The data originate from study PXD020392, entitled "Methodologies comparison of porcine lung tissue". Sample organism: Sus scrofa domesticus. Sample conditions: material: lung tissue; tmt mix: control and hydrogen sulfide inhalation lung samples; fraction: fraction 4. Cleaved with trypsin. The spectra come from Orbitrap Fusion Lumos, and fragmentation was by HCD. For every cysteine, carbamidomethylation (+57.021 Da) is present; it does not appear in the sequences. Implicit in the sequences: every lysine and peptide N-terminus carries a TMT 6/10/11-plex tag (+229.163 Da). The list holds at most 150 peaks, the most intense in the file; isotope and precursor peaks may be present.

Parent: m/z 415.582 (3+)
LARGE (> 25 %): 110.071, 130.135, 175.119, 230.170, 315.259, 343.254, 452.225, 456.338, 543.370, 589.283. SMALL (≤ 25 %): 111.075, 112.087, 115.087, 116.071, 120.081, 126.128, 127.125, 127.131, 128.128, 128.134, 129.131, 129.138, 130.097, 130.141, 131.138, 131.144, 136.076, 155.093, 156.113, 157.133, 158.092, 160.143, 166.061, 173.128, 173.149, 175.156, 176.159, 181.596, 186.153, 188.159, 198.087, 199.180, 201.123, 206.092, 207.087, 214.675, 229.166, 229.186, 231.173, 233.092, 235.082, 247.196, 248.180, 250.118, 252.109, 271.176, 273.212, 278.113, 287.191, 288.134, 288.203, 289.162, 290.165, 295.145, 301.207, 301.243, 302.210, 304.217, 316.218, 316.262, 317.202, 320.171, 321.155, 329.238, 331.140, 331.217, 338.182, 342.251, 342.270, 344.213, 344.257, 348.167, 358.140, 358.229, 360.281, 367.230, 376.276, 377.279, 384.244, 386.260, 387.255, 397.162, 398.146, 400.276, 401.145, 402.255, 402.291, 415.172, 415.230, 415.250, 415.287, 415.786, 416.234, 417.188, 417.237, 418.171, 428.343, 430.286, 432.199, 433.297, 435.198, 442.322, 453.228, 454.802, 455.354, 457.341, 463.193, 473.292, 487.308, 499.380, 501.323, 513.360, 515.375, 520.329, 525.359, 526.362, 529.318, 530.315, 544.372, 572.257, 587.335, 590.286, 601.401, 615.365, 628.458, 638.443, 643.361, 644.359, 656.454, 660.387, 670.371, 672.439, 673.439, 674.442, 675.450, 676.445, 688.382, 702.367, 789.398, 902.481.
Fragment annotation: {"175.119": "y1 +R", "338.182": "y2 +Y", "452.225": "y3 +N", "589.283": "y4 +H", "295.145": "y4²⁺", "702.367": "y5 +I", "789.398": "y6 +S", "902.481": "y7 +I", "343.254": "b1 +L", "456.338": "b2 +I", "543.370": "b3 +S", "656.454": "b4 +I", "158.092": "y1-NH3", "320.171": "y2-H2O", "321.155": "y2-NH3", "435.198": "y3-NH3", "572.257": "y4-NH3", "525.359": "b3-H2O", "638.443": "b4-H2O", "315.259": "a1", "428.343": "a2", "515.375": "a3", "628.458": "a4", "173.128": "internal IS-CO", "201.123": "internal IS", "250.118": "internal NY-CO", "252.109": "internal HN", "278.113": "internal NY", "415.172": "internal HNY", "110.071": "Imm-H", "112.087": "Imm-R-NH3", "136.076": "Imm-Y", "230.170": "intact tag", "126.128": "tag reporter", "127.125": "tag reporter", "127.131": "tag reporter", "128.128": "tag reporter", "128.134": "tag reporter", "129.131": "tag reporter", "129.138": "tag reporter", "130.135": "tag reporter", "130.141": "tag reporter", "131.138": "tag reporter", "131.144": "tag reporter", "111.075": "Imm-H 13C", "231.173": "intact tag 13C", "316.262": "a1 13C", "344.257": "b1 13C", "453.228": "y3 13C", "457.341": "b2 13C", "526.362": "b3-H2O 13C", "544.372": "b3 13C", "590.286": "y4 13C"}
Putative IDs:
1. LISIHNYR, probability 99%
Elemental formula: C54[13C]4H94N15[15N]O14 | Theoretical neutral mass: 1243.7240 Da | Intensity explained: 71% | Bond coverage: 7 of 7 | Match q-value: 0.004 | Neutral mass: 1243.724 Da | Cleavage: one end was not made by the enzyme | Residues whose order the peaks leave open: none